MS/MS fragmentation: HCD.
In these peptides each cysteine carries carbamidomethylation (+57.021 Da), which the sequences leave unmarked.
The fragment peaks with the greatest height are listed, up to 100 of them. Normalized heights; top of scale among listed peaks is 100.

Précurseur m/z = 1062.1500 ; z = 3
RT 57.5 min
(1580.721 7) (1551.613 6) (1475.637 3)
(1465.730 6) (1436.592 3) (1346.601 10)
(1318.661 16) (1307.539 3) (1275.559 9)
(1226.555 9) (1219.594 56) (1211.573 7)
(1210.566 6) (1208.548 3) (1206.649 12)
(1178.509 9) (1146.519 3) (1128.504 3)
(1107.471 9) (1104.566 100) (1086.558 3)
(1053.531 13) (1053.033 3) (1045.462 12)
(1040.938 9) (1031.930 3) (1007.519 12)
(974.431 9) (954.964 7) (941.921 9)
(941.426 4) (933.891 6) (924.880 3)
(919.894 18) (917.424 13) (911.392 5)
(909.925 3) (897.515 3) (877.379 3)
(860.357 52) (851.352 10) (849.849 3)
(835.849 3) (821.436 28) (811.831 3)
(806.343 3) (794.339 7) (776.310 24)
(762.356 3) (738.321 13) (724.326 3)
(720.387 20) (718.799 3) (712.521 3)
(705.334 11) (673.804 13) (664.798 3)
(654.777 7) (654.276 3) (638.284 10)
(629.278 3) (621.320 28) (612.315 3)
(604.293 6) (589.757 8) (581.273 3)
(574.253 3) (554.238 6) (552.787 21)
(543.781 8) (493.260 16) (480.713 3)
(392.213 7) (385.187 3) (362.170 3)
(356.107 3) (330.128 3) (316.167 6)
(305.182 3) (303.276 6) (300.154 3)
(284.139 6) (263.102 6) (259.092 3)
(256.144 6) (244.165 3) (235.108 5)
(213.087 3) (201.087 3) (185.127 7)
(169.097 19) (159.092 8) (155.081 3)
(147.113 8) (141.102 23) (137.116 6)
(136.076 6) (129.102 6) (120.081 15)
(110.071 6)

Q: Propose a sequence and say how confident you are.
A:
* PAPTSNHGPDATEAEEDFVDPWTVQTSSAK, probability 99%

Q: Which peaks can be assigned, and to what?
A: 110.07 (immonium H), 120.08 (immonium F), 129.10 (y1-H2O), 141.10 (a2), 147.11 (y1), 155.08 (int(GP)), 159.09 (immonium W), 169.10 (b2), 201.09 (int(EA)), 213.09 (int(PD)), 235.11 (int(DF-CO)), 256.14 (int(PW-CO)), 259.09 (int(EE)), 263.10 (int(DF)), 284.14 (int(PW)), 305.18 (y3), 330.13 (int(EAE)), 362.17 (int(DFV)), 385.19 (int(PWT)), 392.21 (y4), 493.26 (y5), 543.78 (y10-H2O 2+), 552.79 (y10 2+), 604.29 (y6-NH3), 612.32 (int(PWTVQ)), 621.32 (y6), 629.28 (b13-H2O 2+), 638.28 (b13 2+), 664.80 (b14-H2O 2+), 673.80 (b14 2+), 705.33 (b7), 720.39 (y7), 738.32 (b15 2+), 762.36 (b8), 821.44 (y8), 851.35 (b17-H2O 2+), 860.36 (b17 2+), 924.88 (b18-H2O 2+), 933.89 (b18 2+), 974.43 (b10), 1007.52 (y9), 1031.93 (b20-H2O 2+), 1040.94 (b20 2+), 1045.46 (b11), 1086.56 (y10-H2O), 1104.57 (y10), 1128.50 (b12-H2O), 1146.52 (b12), 1219.59 (y11), 1275.56 (b13), 1318.66 (y12), 1346.60 (b14), 1465.73 (y13), 1475.64 (b15)

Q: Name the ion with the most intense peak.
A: Peak m/z 1104.566 -> y10: the last 10 residues (PWTVQTSSAK), charge 1+.